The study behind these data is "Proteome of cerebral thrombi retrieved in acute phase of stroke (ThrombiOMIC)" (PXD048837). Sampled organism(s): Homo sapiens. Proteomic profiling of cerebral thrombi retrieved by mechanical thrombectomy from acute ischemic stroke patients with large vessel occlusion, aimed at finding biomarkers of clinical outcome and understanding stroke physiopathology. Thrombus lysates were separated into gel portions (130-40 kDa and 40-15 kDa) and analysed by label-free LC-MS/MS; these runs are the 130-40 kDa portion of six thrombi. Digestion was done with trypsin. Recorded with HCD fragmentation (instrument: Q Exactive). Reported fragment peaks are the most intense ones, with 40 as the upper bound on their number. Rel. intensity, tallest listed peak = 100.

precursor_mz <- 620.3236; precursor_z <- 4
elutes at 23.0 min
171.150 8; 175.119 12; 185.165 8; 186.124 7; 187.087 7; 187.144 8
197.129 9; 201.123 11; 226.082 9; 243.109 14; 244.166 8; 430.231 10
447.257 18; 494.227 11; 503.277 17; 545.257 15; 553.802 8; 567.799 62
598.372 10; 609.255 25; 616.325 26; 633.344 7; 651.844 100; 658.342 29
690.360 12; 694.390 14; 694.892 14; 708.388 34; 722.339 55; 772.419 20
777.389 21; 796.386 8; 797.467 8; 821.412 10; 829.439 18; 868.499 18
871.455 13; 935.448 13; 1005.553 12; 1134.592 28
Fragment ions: y4 = 494.23, y5 = 609.26, y6 = 722.34, y7 = 821.41, y8 = 935.45, b8 = 868.50, b9 = 1005.55, b9^2 = 503.28, b10 = 1134.59, b10^2 = 567.80, b11^2 = 616.33, b12^2 = 651.84, b13^2 = 708.39, b14^2 = 772.42, b15^2 = 829.44, y4-CH4SO = 430.23, y5-CH4SO = 545.26, y6-CH4SO = 658.34, y8-CH4SO = 871.46, internal QN = 243.11
Rank 1: RLEGELVAHEPAIQNVLDM(ox)AEK
Assignment confidence: 0.99
Runners-up: none close
Formula: C106H176N30O36S
Calculated monoisotopic mass: 2477.2584 Da
Mass error: +2.8 ppm
Backbone bonds with an ion: 11 of 21
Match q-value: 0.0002
Source protein: Spectrin alpha chain, erythrocytic 1 (SPTA1, P02549)
Position in protein: 1757-1778
Taxon: Homo sapiens
Observed mass: 2477.265 Da
Residues whose order the peaks leave open: R1-A8, M19-K22